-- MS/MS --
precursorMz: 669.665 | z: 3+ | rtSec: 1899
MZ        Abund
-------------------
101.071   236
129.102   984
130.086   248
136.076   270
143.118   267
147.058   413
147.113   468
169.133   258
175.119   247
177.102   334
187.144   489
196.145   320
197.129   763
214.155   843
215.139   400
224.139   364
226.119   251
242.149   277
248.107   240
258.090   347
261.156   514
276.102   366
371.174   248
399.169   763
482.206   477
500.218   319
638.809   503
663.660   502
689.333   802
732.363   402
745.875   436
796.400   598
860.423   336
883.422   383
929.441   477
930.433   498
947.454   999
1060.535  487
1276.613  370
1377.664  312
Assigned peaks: nothing assigned
Best match: unknown
Neutral mass: 2005.973 Da

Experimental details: The sample material stems from Equus caballus. The sample: material: embryo (conceptus). Protease: trypsin. Note that the data were acquired on Q Exactive HF with HCD fragmentation.